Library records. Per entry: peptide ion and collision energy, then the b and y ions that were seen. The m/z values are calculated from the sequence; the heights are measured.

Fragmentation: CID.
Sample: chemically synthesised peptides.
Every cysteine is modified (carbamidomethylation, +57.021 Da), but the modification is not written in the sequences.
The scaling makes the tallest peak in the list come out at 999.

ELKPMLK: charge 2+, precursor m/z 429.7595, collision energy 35
147.1128	168	y_1
243.1339	86	b_2
260.1969	72	y_2
300.1647	5	b_5^2
308.6962	44	y_5^2
365.2382	999	y_6^2
371.2289	34	b_3
391.2374	15	y_3
488.2901	780	y_4
599.3221	31	b_5
616.3851	311	y_5
712.4062	206	b_6
729.4691	19	y_6

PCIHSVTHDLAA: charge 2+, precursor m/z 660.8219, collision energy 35
258.0907	32	b_2
274.1761	9	y_3
314.1585	1	y_6^2
371.1747	24	b_3
389.2031	6	y_4
398.1945	5	b_7^2
407.2087	3	y_8^2
466.7240	26	b_8^2
475.7382	7	y_9^2
508.2337	45	b_4
524.2375	362	b_9^2
526.2620	45	y_5
532.2802	37	y_10^2
580.7795	643	b_10^2
595.2657	35	b_5
612.2955	26	y_11^2
616.2980	999	b_11^2
627.3097	67	y_6
694.3341	42	b_6
726.3781	20	y_7
795.3818	32	b_7
813.4101	43	y_8
932.4407	34	b_8
950.4690	62	y_9
1047.4677	37	b_9
1063.5531	28	y_10
1160.5518	6	b_10
1223.5837	1	y_11
1231.5889	1	b_11

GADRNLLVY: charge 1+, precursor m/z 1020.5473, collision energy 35
394.2336	5	y_3
400.1939	76	b_4
507.3177	5	y_4
514.2368	63	b_5
621.3607	20	y_5
627.3209	52	b_6
740.4050	280	b_7
777.4617	999	y_6
839.4734	682	b_8
892.4887	44	y_7
963.5258	5	y_8

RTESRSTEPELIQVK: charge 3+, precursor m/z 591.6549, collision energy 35
187.6235	1	y_3^2
237.6190	1	b_4^2
244.1656	2	y_4^2
246.1812	61	y_2
258.1561	16	b_2
300.7076	1	y_5^2
315.6695	35	b_5^2
359.1855	39	b_6^2
365.2289	1	y_6^2
374.2398	38	y_3
387.1987	122	b_3
409.7094	42	b_7^2
413.7553	31	y_7^2
474.2307	425	b_4
478.2766	4	y_8^2
487.3239	28	y_4
522.7571	66	b_9^2
528.8004	1	y_9^2
572.3164	57	y_10^2
587.2784	15	b_10^2
600.4079	47	y_5
630.3318	53	b_5
643.8204	478	b_11^2
650.3670	3	y_11^2
693.8830	182	y_12^2
700.3624	759	b_12^2
717.3638	3	b_6
729.4505	16	y_6
758.4043	10	y_13^2
764.3917	999	b_13^2
808.9282	93	y_14^2
813.9259	598	b_14^2
818.4115	1	b_7
826.5033	212	y_7
947.4541	22	b_8
955.5459	7	y_8
1056.5935	7	y_9
1143.6256	15	y_10
1286.6335	1	b_11

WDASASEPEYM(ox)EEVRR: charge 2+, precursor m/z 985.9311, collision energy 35
302.1135	4	b_2
331.2201	3	y_2
373.1506	10	b_3
430.2885	29	y_3
460.1827	4	b_4
531.2198	10	b_5
559.3311	24	y_4
564.2611	4	y_8^2
612.7875	104	y_9^2
618.2518	7	b_6
677.3088	7	y_10^2
688.3737	8	y_5
747.2944	45	b_7
756.3434	22	y_12^2
799.8594	4	y_13^2
835.3779	999	y_14^2
835.4091	999	y_6
844.3472	4	b_8
973.3898	14	b_9
998.4724	36	y_7
1127.5150	3	y_8
1136.4531	2	b_10
1224.5677	105	y_9
1283.4885	4	b_11
1412.5311	5	b_12
1440.6423	3	y_11
1541.5737	13	b_13
1640.6421	1	b_14
1669.7487	1	y_14
1796.7432	18	b_15

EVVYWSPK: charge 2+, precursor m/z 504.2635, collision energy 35
147.1128	48	y_1
229.1183	229	b_2
244.1656	157	y_2
259.1421	56	y_4^2
328.1867	59	b_3
331.1976	999	y_3
340.6738	67	y_5^2
390.2080	539	y_6^2
439.7422	241	y_7^2
517.2769	380	y_4
677.3293	78	b_5
680.3402	620	y_5
764.3614	76	b_6
779.4086	671	y_6
861.4141	196	b_7
878.4771	358	y_7

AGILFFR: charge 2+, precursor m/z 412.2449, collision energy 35
129.0659	11	b_2
175.1190	28	y_1
242.1499	400	b_3
291.6736	9	y_4^2
322.1874	196	y_2
348.2156	400	y_5^2
355.2340	498	b_4
376.7263	17	y_6^2
469.2558	999	y_3
502.3024	131	b_5
582.3398	926	y_4
649.3708	32	b_6
695.4239	58	y_5
752.4454	30	y_6

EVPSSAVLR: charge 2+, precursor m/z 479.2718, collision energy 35
175.1190	40	y_1
229.1183	65	b_2
273.1739	1	y_5^2
288.2030	70	y_2
326.1711	2	b_3
365.2163	999	y_7^2
387.2714	49	y_3
413.2031	3	b_4
414.7505	4	y_8^2
458.3085	23	y_4
500.2351	1	b_5
545.3406	14	y_5
571.2722	2	b_6
632.3726	13	y_6
670.3406	4	b_7
729.4254	255	y_7
783.4247	3	b_8
828.4938	2	y_8

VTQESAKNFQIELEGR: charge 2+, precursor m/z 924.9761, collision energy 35
329.1819	7	b_3
361.1830	43	y_3
458.2245	39	b_4
474.2671	150	y_4
496.2640	18	y_8^2
503.2536	3	b_9^2
545.2566	19	b_5
553.2855	11	y_9^2
567.2829	8	b_10^2
603.3097	227	y_5
616.2937	70	b_6
617.3329	36	y_10^2
623.8250	8	b_11^2
652.8515	11	y_11^2
696.3675	107	y_12^2
716.3937	150	y_6
744.3887	58	b_7
760.8888	93	y_13^2
809.4096	5	b_14^2
824.9181	142	y_14^2
837.9203	9	b_15^2
844.4523	187	y_7
858.4316	107	b_8
875.4420	276	y_15^2
991.5208	444	y_8
1005.5000	77	b_9
1105.5636	999	y_9
1133.5586	52	b_10
1233.6586	500	y_10
1246.6426	99	b_11
1304.6957	273	y_11
1375.6852	83	b_12
1391.7278	291	y_12
1488.7693	52	b_13
1520.7704	97	y_13
1617.8119	79	b_14
1648.8290	9	y_14
1674.8334	27	b_15

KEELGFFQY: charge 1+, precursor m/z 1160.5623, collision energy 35
387.1874	63	b_3
457.2082	50	y_3
500.2715	95	b_4
557.2930	122	b_5
604.2766	15	y_4
661.2980	26	y_5
704.3614	687	b_6
774.3821	222	y_6
851.4298	928	b_7
903.4247	78	y_7
979.4883	999	b_8
1032.4673	65	y_8

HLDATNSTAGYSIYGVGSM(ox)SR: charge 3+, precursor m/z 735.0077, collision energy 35
219.1108	1	b_4^2
248.6128	3	y_4^2
251.1503	8	b_2
262.1510	129	y_2
277.1236	8	y_5^2
326.6561	10	b_6^2
326.6578	10	y_6^2
355.1685	5	y_7^2
366.1772	7	b_3
370.1721	4	b_7^2
409.1864	162	y_3
436.7002	109	y_8^2
437.2143	109	b_4
456.2145	19	b_9^2
484.7253	41	b_10^2
493.2422	62	y_9^2
496.2184	637	y_4
536.7582	38	y_10^2
538.2620	27	b_5
553.2399	999	y_5
566.2569	215	b_11^2
609.7729	165	b_12^2
618.2899	37	y_11^2
646.8006	57	y_12^2
652.3049	316	b_6
652.3083	316	y_6
666.3149	126	b_13^2
682.3192	52	y_13^2
709.3298	976	y_7
739.3369	106	b_7
747.8466	177	b_14^2
776.3574	389	b_15^2
776.3590	389	y_15^2
825.8915	873	b_16^2
833.3805	7	y_16^2
840.3846	96	b_8
854.4023	701	b_17^2
872.3931	734	y_8
883.9044	16	y_17^2
911.4218	113	b_9
919.4229	14	y_18^2
968.4432	166	b_10
976.9363	14	y_19^2
985.4772	91	y_9
1014.9520	72	b_20^2
1033.4784	3	y_20^2
1072.5092	130	y_10
1131.5065	130	b_11
1218.5386	77	b_12
1235.5725	16	y_11
1292.5940	17	y_12
1331.6227	112	b_13
1363.6311	6	y_13
1494.6859	8	b_14
1551.7074	11	b_15
1551.7108	11	y_15
1650.7759	6	b_16

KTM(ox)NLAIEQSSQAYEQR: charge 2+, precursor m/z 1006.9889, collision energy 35
303.1775	60	y_2
377.1853	13	b_3
432.2201	86	y_3
459.2417	6	b_8^2
491.2282	9	b_4
523.2710	33	b_9^2
595.2834	207	y_4
604.3123	66	b_5
613.2758	11	y_10^2
666.3206	218	y_5
669.8179	5	y_11^2
675.3494	76	b_6
705.3364	6	y_12^2
709.8508	3	b_13^2
788.4335	185	b_7
791.3825	12	b_14^2
794.3792	119	y_6
881.4112	252	y_7
892.4176	14	y_15^2
917.4761	178	b_8
919.9331	16	b_16^2
942.9415	134	y_16^2
968.4432	444	y_8
1045.5347	84	b_9
1096.5018	516	y_9
1132.5667	49	b_10
1219.5988	41	b_11
1225.5443	999	y_10
1338.6284	646	y_11
1347.6573	84	b_12
1409.6655	707	y_12
1418.6945	85	b_13
1522.7496	151	y_13
1581.7577	95	b_14
1636.7925	107	y_14
1710.8003	145	b_15
1783.8279	34	y_15
1838.8589	47	b_16
1884.8756	28	y_16